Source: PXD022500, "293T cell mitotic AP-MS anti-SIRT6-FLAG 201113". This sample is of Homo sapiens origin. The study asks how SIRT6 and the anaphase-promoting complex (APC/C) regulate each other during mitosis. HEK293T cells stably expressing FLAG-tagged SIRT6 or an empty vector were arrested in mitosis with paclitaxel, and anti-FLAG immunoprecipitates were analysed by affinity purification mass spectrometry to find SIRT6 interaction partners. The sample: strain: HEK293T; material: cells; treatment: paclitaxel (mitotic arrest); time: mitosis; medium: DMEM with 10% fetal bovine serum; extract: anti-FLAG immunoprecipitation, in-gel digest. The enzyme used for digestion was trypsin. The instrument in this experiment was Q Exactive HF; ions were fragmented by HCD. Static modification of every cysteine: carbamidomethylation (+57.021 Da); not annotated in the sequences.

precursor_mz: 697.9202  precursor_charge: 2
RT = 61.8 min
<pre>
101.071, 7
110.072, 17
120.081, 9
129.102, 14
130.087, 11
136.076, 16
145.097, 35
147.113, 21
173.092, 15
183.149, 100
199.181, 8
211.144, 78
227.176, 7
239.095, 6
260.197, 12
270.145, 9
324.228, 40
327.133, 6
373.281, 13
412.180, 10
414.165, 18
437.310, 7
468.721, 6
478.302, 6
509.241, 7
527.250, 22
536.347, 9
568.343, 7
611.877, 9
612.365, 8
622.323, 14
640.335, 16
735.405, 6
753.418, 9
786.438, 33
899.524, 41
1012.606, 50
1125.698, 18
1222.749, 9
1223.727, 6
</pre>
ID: TAPLLLSYYLIK, probability 99%
Modifications: none; Theoretical neutral mass: 1393.8221 Da; Intensity explained: 83%; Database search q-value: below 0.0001; Protein: Nuclear pore complex protein Nup160 (NUP160, Q12769); Observed mass: 1393.826 Da; Order not shown by the fragments: T1-A2, S7-Y8
Fragment matches: 147.11 [y1 +K] | 260.20 [y2 +I] | 373.28 [y3 +L] | 536.35 [y4 +Y] | 786.44 [y6 +SY] | 899.52 [y7 +L] | 1012.61 [y8 +L] | 1125.70 [y9 +L] | 1222.75 [y10 +P] | 611.88 [y10++] | 173.09 [b2 +TA] | 270.15 [b3 +P] | 129.10 [y1-H2O] | 130.09 [y1-NH3] | 478.30 [b5-H2O] | 145.10 [a2] | 183.15 [int. PL-CO] | 199.18 [int. LL-CO] | 211.14 [int. PL] | 227.18 [int. LL] | 324.23 [int. PLL] | 327.13 [int. YY] | 414.17 [int. SYY] | 437.31 [int. PLLL] | 527.25 [int. LSYY] | 136.08 [imm Y]